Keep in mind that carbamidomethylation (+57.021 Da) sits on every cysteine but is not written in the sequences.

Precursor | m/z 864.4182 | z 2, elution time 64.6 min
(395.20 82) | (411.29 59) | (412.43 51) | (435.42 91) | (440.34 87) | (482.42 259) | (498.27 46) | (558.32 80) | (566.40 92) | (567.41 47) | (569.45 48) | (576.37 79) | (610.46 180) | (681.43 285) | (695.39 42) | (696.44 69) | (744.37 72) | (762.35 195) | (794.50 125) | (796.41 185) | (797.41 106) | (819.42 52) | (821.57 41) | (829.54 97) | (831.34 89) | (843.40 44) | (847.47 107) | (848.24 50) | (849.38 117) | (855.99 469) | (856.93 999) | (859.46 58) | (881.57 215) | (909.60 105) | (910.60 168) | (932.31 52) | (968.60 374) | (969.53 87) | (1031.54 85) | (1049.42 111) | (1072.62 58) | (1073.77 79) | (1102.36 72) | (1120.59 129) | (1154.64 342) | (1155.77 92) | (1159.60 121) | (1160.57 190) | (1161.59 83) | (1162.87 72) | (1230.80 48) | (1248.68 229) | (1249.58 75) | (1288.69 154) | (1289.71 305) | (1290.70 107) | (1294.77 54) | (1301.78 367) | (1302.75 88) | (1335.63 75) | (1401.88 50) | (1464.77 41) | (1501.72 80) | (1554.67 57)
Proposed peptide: APDGVESYITEMFLR
Confidence: 90%
Elemental formula: C77H118N18O25S
Monoisotopic mass: 1726.8236 Da
Error: -1.0 ppm
Explained intensity: 14%
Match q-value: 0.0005
Order taken from the database: A1-V5, F13-R15
Identified fragments:
  435.42 y3
  440.34 b5
  566.40 y4
  569.45 b6
  695.39 y5
  796.41 y6
  797.41 y6 iso1
  819.42 b8
  909.60 y7
  932.31 b9
  1072.62 y8
  1159.60 y9
  1288.69 y10

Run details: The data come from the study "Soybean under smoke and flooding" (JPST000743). Sample details: organism: Glycine max. Proteolytic enzyme: trypsin. MS used: LTQ Orbitrap. The fragment scans are low resolution (about ±0.5 m/z).